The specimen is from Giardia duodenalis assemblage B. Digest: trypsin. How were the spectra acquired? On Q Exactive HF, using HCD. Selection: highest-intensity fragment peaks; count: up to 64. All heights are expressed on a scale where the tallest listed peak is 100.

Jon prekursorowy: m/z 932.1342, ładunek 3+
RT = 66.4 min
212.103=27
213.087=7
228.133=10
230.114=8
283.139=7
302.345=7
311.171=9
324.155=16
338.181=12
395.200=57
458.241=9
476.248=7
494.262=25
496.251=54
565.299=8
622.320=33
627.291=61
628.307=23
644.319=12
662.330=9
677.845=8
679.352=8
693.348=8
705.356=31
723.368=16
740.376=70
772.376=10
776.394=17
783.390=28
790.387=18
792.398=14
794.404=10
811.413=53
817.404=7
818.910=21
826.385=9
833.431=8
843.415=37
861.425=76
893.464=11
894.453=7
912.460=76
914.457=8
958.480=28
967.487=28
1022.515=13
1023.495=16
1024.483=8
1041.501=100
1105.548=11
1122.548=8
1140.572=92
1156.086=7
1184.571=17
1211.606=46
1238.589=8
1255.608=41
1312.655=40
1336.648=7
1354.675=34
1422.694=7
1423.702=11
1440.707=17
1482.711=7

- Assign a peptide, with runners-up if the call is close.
  LGFGTWQAPPEAVQTAVETALMTGYR
ID confidence: secure

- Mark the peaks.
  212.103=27 int(QT-H2O)
213.087=7 none
228.133=10 int(VQ)
230.114=8 int(QT)
283.139=7 none
302.345=7 none
311.171=9 none
324.155=16 int(PPE)
338.181=12 y2
395.200=57 y3
458.241=9 b5-H2O
476.248=7 b5
494.262=25 int(PPEAV)
496.251=54 y4
565.299=8 none
622.320=33 int(PPEAVQ)
627.291=61 y5
628.307=23 none
644.319=12 b6-H2O
662.330=9 b6
677.845=8 none
679.352=8 none
693.348=8 none
705.356=31 none
723.368=16 none
740.376=70 y6
772.376=10 b7-H2O
776.394=17 none
783.390=28 none
790.387=18 b7
792.398=14 none
794.404=10 none
811.413=53 y7
817.404=7 none
818.910=21 none
826.385=9 none
833.431=8 a8
843.415=37 b8-H2O
861.425=76 b8
893.464=11 none
894.453=7 y8-H2O
912.460=76 y8
914.457=8 none
958.480=28 b9
967.487=28 y18^2
1022.515=13 none
1023.495=16 y9-H2O
1024.483=8 y9-NH3
1041.501=100 y9
1105.548=11 none
1122.548=8 none
1140.572=92 y10
1156.086=7 none
1184.571=17 b11
1211.606=46 y11
1238.589=8 b12-NH3
1255.608=41 b12
1312.655=40 y12
1336.648=7 none
1354.675=34 b13
1422.694=7 y13-H2O
1423.702=11 y13-H2O+i
1440.707=17 y13
1482.711=7 none

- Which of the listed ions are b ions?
  b5, b6, b7, b8, b9, b11, b12 and b13.

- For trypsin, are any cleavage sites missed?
  No site was missed.